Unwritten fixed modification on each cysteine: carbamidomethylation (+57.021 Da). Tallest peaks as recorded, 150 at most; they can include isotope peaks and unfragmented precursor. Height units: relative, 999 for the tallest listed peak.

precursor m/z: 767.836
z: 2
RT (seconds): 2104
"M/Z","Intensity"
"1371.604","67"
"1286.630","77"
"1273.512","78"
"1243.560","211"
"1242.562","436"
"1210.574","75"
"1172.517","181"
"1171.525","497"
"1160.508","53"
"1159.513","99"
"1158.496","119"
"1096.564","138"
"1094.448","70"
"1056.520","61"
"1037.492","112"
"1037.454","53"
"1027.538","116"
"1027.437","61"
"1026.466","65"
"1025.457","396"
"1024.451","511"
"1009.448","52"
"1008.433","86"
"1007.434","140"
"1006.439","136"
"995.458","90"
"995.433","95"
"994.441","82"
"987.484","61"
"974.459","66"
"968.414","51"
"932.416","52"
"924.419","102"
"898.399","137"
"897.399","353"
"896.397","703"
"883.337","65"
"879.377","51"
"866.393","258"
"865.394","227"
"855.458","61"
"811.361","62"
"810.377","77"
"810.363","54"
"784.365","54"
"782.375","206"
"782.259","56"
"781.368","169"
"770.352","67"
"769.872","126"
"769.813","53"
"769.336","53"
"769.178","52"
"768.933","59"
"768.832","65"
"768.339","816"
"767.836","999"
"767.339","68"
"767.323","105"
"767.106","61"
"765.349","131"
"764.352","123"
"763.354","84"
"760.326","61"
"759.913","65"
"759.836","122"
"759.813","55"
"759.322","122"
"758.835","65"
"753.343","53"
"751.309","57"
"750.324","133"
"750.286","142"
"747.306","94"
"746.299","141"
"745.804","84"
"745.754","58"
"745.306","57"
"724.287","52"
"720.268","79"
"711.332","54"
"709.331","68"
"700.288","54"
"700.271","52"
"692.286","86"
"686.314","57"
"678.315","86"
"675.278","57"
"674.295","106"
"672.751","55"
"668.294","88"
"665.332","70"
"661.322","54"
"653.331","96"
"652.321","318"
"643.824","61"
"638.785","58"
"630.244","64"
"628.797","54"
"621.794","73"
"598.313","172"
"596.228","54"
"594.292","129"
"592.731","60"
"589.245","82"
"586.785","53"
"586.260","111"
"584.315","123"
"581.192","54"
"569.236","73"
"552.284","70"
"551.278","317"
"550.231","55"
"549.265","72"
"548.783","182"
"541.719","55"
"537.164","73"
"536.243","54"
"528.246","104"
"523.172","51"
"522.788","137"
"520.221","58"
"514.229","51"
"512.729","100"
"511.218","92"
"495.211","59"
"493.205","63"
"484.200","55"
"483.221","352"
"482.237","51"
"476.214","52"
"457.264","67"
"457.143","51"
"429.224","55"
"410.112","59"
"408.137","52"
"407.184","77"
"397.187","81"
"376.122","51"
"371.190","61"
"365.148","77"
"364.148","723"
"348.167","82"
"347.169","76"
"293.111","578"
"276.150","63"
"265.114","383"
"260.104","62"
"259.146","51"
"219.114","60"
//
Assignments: 276.150 y2 +EK | 551.278 y4 +FQ | 652.321 y5 +T | 781.368 y6 +E | 896.397 y7 +D | 1024.451 y8 +Q | 512.729 y8++ | 1171.525 y9 +F | 586.260 y9++ | 1242.562 y10 +A | 621.794 y10++ | 1371.604 y11 +E | 686.314 y11++ | 293.111 b2 +YE | 364.148 b3 +A | 511.218 b4 +F | 883.337 b7 +QDE | 763.354 y6-H2O | 764.352 y6-NH3 | 879.377 y7-NH3 | 1006.439 y8-H2O | 1007.434 y8-NH3 | 493.205 b4-H2O | 265.114 a2 | 483.221 a4 | 758.835 precursor-H2O++ | 759.322 precursor-NH3++ | 767.836 precursor++ | 347.169 internal AFQ | 476.214 internal EAFQ | 365.148 b3 isotope | 552.284 y4 isotope | 768.339 precursor++ isotope | 897.399 y7 isotope | 898.399 y7 2nd isotope | 1008.433 y8-NH3 isotope | 1025.457 y8 isotope | 1026.466 y8 2nd isotope | 1243.560 y10 isotope
Matches:
1. YEAFQDETFQEK: 99%
PTMs: none | Formula: C69H95N15O25 | Monoisotopic mass: 1533.6624 Da | Explained intensity: 52% | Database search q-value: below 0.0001 | Protein: Hephaestin (HEPH, Q9BQS7) | Organism: Homo sapiens | Precursor neutral mass: 1533.657 Da

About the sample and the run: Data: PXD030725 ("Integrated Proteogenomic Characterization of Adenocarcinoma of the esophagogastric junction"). The sample was taken from Homo sapiens. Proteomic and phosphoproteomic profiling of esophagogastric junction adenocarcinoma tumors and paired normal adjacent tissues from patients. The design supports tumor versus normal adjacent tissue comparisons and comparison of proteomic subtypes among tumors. Recorded for this sample: material: esophagogastric junction tissue. Proteins were cut into peptides with trypsin. The experiment used autoflex as its mass spectrometer.